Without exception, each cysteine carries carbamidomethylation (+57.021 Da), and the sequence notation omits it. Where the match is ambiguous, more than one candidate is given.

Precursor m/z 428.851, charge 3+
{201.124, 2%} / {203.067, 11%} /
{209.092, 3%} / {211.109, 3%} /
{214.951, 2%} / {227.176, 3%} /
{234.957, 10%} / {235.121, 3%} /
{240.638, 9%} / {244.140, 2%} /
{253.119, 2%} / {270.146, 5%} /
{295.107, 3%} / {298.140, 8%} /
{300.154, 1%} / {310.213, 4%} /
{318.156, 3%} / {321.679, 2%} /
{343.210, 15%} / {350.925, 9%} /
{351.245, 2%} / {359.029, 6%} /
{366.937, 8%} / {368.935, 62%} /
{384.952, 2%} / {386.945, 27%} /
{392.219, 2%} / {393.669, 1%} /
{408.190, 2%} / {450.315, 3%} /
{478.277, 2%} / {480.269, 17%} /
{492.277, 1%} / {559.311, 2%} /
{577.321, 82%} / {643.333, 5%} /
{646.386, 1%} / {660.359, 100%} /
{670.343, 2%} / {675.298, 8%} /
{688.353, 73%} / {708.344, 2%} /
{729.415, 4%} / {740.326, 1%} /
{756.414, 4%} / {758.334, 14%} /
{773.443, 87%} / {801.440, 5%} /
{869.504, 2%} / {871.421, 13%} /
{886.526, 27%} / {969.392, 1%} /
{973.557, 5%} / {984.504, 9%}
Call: DSLIT(+79.97)PHVS(+79.97)R
How sure: 99%
Modifications: phosphorylation on T5 and phosphorylation on S9; Molecular formula: C48H83N15O22P2; Calculated mass: 1283.5312 Da; Share of listed intensity explained: 28%; Cleavages seen: 3 of 9; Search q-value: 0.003; Measured neutral mass: 1283.531 Da; Order not shown by the fragments: D1-S2, I4-T5, P6-R10
Labelled peaks:
* 203.067 = b2
* 240.638 = y4-H3PO4^2
* 244.140 = y2-H3PO4
* 298.140 = b3-H2O
* 343.210 = y3-H3PO4
* 408.190 = int LIT(+79.97)
* 480.269 = y4-H3PO4
* 577.321 = y5-H3PO4
* 675.298 = y5
* 758.334 = y6-H3PO4
* 871.421 = y7-H3PO4
* 969.392 = y7
* 984.504 = y8-H3PO4

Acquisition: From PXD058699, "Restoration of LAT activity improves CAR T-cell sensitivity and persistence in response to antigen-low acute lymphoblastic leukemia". Organism(s): Homo sapiens. Proteolysis was carried out with trypsin. Instrument | Q Exactive HF-X. The peak lists were processed by MaxQuant, which moves fragments of known charge to their 1+ m/z.